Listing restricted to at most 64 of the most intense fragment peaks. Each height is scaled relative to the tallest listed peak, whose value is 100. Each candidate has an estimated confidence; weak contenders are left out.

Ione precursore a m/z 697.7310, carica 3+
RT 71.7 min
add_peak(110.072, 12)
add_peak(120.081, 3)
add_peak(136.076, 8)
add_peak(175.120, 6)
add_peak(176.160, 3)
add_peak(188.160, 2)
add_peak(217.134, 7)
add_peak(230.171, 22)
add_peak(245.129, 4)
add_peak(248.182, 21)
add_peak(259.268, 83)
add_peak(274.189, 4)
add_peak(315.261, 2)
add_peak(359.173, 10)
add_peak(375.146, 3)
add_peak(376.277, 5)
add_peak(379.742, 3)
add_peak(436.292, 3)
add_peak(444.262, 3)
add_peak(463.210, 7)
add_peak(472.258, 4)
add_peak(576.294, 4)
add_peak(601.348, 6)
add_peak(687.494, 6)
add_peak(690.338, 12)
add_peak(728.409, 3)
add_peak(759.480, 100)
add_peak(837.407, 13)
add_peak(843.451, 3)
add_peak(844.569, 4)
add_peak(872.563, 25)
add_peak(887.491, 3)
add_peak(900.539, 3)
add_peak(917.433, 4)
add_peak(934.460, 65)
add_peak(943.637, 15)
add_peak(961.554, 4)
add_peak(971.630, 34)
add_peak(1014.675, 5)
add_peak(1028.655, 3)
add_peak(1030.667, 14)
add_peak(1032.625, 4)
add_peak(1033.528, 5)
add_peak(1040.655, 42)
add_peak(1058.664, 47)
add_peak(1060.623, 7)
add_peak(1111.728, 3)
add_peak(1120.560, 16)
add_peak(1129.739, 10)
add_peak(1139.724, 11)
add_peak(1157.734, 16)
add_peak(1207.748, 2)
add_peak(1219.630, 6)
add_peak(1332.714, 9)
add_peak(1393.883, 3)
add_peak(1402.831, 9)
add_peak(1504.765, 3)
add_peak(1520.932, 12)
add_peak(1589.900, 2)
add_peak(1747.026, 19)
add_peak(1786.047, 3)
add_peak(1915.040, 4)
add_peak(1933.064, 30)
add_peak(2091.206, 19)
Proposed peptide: (+229.16)-K(+229.16)GDIVSVPFNIAC(+57.02)GR
Reliability: very strong, 99%
Mods: a TMT 6/10/11-plex tag on the N-terminus, a TMT 6/10/11-plex tag on K1 and carbamidomethylation on C13 | Chemical formula: C87[13C]8H157N23[15N]2O25S | Bond coverage: 11 of 14 | From protein: Glutathione-independent formaldehyde dehydrogenase (yycR, Q45604) | Organism: Bacillus subtilis | Order not shown by the fragments: G2-D3, A12-G14
Peak identities: 120.081 Imm-F, 175.120 y1, 217.134 internal PF-CO, 230.171 intact tag, 245.129 internal PF, 359.173 internal PFN, 375.146 y3-NH3, 463.210 y4, 472.258 internal PFNI, 576.294 y5, 690.338 y6, 759.480 b3, 837.407 y7, 844.569 a4, 872.563 b4, 917.433 y8-NH3, 934.460 y8, 943.637 a5, 971.630 b5, 1030.667 a6, 1033.528 y9, 1040.655 b6-H2O, 1058.664 b6, 1120.560 y10, 1129.739 a7, 1139.724 b7-H2O, 1157.734 b7, 1219.630 y11, 1332.714 y12, 1504.765 y14

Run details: Source species: Bacillus subtilis PY79. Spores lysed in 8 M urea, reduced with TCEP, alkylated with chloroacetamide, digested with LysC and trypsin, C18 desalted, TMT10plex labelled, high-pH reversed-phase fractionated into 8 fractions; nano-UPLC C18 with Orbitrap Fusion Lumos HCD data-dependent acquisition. Recorded for this sample: strain: PY79; material: mature spores; extract: high pH reversed-phase peptide fraction; fraction: 7. enzyme=trypsin.